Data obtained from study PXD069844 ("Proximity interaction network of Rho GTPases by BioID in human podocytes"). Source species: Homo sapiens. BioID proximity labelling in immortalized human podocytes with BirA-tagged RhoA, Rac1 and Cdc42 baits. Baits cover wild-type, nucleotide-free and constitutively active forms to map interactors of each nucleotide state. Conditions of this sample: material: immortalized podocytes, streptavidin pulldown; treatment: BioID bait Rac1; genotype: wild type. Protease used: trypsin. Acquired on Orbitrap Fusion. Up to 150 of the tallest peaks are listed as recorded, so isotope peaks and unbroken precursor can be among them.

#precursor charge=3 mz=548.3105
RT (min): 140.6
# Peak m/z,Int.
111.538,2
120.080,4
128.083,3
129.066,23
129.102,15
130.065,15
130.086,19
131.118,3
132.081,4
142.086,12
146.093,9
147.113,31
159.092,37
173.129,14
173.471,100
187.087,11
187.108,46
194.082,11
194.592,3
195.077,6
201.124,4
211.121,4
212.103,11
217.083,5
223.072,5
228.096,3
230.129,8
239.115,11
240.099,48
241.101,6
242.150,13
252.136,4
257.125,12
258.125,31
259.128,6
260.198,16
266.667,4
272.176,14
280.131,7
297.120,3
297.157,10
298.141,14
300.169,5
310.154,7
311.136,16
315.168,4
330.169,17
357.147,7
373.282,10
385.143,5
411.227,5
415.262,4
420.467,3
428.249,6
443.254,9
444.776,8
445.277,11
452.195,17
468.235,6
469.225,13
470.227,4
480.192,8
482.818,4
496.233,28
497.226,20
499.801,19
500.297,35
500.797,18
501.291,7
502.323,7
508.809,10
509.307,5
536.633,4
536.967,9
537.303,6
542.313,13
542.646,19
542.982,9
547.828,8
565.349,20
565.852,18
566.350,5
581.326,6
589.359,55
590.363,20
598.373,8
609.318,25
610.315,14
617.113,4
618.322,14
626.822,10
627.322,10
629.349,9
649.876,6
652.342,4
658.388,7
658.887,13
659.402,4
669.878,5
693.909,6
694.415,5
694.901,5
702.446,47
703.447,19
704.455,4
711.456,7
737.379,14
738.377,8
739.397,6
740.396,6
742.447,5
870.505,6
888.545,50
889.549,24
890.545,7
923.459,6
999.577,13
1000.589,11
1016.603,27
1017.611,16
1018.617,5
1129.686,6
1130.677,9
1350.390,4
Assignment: QQAWIQK[Carboxymethyl]ISELIK (likely, 75%)
Peak annotations:
* 589.359 = y5
* 888.545 = y7
* 240.099 = b2-NH3
* 702.446 = y6
* 159.092 = Imm-W
* 500.297 = y8-NH3(2+)
* 147.113 = y1
* 258.125 = int(AW)
* 496.233 = b4-H2O
* 1016.603 = y8
* 609.318 = b5-H2O
* 889.549 = y7 13C
* 565.349 = y9(2+)
* 590.363 = y5 13C
* 703.447 = y6 13C
* 542.646 = prec-H2O(3+) 13C
* 130.086 = y1-NH3
* 499.801 = y8-H2O(2+)
* 565.852 = y9(2+) 13C
* 500.797 = y8-NH3(2+) 13C
* 330.169 = int(ISE)
* 311.136 = b3-NH3
* 1017.611 = y8 13C
* 260.198 = y2
* 129.102 = y1-H2O
* 173.129 = int(IS-CO)
* 737.379 = b6-H2O
* 242.150 = int(IQ)
* 999.577 = y8-NH3
* 542.313 = prec-H2O(3+)
* 257.125 = b2
* 1000.589 = y8-NH3 13C
* 239.115 = b2-H2O
* 508.809 = y8(2+)
* 373.282 = y3
* 627.322 = b5
* 626.822 = b10-H2O(2+)
* 443.254 = int(ISEL)
* 542.982 = prec-H2O(3+) 13C2
* 230.129 = int(AW-CO)
* 738.377 = b6-H2O 13C
* 444.776 = y7(2+)
* 890.545 = y7 13C2
* 310.154 = b3-H2O
* 658.388 = y10(2+)
* 502.323 = y4
* 1129.686 = y9
* 649.876 = y10-NH3(2+)
* 740.396 = b12-NH3(2+)
* 259.128 = int(AW) 13C
* 428.249 = int(IQK[Carboxymethyl])
* 693.909 = y11(2+)
* 241.101 = b2-NH3 13C
* 300.169 = a3
* 1018.617 = y8 13C2
* 694.415 = y11(2+) 13C
* 217.083 = int(SE)
* 566.350 = y9(2+) 13C2
* 509.307 = y8(2+) 13C
* 315.168 = int(QK[Carboxymethyl])
* 201.124 = int(IS)
* 704.455 = y6 13C2